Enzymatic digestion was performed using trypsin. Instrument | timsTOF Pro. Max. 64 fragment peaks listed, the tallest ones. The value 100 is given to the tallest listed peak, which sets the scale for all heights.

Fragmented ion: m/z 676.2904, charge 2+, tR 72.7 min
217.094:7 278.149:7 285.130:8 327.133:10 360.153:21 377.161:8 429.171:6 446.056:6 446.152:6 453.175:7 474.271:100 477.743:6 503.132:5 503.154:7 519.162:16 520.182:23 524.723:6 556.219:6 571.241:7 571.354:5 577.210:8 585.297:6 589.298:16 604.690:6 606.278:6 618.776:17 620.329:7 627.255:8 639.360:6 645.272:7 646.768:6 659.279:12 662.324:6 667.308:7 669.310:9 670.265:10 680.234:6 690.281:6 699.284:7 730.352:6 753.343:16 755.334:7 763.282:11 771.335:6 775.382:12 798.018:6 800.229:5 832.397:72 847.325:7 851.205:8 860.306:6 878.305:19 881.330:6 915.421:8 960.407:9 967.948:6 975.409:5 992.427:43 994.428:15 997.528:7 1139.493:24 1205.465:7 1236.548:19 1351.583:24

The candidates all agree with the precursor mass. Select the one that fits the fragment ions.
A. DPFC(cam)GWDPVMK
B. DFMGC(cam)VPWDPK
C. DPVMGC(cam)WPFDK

Final answer: A, DPFC(cam)GWDPVMK. Per candidate, the matched b and y ions number 15 for A, 3 for B and 4 for C.

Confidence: 99%
Peak annotations: 278.15 is y2, 474.27 is y4, 589.30 is y5, 775.38 is y6, 832.40 is y7, 992.43 is y8, 1139.49 is y9, 1236.55 is y10, 618.78 is y10^2+, 360.15 is b3, 520.18 is b4, 577.21 is b5, 763.28 is b6, 878.31 is b7, 1205.47 is b10, 975.41 is y8-NH3, 519.16 is int(C(cam)GWD)